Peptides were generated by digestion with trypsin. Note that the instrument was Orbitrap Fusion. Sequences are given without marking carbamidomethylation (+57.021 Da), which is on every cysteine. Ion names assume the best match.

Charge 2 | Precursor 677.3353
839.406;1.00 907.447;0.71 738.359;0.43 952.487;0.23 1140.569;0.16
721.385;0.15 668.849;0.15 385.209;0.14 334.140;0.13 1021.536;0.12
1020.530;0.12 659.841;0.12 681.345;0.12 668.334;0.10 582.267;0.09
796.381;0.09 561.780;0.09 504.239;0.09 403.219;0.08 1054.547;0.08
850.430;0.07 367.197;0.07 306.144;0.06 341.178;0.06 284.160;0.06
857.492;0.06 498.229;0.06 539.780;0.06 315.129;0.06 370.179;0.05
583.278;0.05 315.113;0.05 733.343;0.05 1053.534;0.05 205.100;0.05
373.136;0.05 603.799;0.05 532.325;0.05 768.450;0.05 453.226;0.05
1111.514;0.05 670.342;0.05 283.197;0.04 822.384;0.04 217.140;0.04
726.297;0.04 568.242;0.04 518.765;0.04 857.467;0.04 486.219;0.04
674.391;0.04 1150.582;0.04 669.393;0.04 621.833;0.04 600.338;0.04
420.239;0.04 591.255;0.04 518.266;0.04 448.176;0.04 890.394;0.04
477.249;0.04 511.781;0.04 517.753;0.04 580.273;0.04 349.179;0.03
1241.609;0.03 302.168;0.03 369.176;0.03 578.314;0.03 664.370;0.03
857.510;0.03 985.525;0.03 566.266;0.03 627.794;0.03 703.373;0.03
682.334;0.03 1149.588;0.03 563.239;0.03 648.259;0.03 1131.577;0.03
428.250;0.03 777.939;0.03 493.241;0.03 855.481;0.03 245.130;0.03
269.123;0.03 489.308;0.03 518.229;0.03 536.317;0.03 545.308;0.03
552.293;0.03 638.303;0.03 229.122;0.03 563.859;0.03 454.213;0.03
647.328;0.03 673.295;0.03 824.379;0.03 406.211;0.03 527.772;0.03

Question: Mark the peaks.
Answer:
* 664.370 = y5
* 721.385 = y6 +G
* 850.430 = y7 +E
* 907.447 = y8 +G
* 1020.530 = y9 +I
* 1149.588 = y10 +E
* 205.100 = b2 +GF
* 334.140 = b3 +E
* 504.239 = b5 +IG
* 647.328 = y5-NH3
* 703.373 = y6-H2O
* 1131.577 = y10-H2O
* 306.144 = a3
* 668.334 = precursor-H2O++
* 315.129 = GEQ internal
* 373.136 = GEGE internal
* 1021.536 = y9 isotope
* 1150.582 = y10 isotope

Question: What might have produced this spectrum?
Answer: GFEIGEGEQFIK (prob. 99%)
Apparently also in the isolation window: LTSTITGVEMFR (2+, m/z 677.85): b4 403.219, y3 453.226, y4 582.267, y6 738.359, y7 839.406, y8 952.487, y9 1053.534, y10 1140.569